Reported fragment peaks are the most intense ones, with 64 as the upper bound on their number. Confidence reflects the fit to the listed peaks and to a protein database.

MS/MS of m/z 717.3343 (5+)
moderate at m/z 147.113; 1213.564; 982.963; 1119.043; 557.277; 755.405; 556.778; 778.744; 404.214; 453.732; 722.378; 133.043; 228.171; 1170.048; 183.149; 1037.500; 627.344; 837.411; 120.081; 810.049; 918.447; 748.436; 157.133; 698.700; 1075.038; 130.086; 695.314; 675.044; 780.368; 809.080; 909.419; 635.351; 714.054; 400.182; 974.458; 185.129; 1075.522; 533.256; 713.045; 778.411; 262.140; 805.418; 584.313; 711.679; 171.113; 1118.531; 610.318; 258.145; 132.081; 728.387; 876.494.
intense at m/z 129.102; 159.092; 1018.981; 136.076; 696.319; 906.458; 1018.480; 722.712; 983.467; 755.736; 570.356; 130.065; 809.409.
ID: KVPTSNTEGGWSCSLAEYIRHNDMPIYEAADK (90%)
Formula: C155H236N42O52S2
Backbone bonds with an ion: 20 of 31
Neutral mass: 3581.635 Da
Assignments: 147.113 -> y1 +K, 262.140 -> y2 +D, 404.214 -> y4 +AA, 533.256 -> y5 +E, 696.319 -> y6 +Y, 809.409 -> y7 +I, 906.458 -> y8 +P, 453.732 -> y8(2+), 1037.500 -> y9 +M, 780.368 -> y13(2+), 918.447 -> y15(2+) +YI, 982.963 -> y16(2+) +E, 1018.480 -> y17(2+) +A, 1075.038 -> y18(2+) +L, 1118.531 -> y19(2+) +S, 1170.048 -> y20(2+) +C, 1213.564 -> y21(2+) +S, 909.419 -> y24(3+) +GGW, 228.171 -> b2 +KV, 627.344 -> b6, 728.387 -> b7 +T, 129.102 -> y1-H2O, 130.086 -> y1-NH3, 974.458 -> y16-NH3(2+), 610.318 -> b6-NH3, 157.133 -> int. LA-CO, 185.129 -> int. LA, 400.182 -> int. PTSN, 136.076 -> Y immonium, 159.092 -> W immonium, 983.467 -> y16(2+) 13C, 1018.981 -> y17(2+) 13C

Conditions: Peptides were generated by digestion with trypsin. Instrument: Orbitrap Exploris 480 (fragmentation by HCD).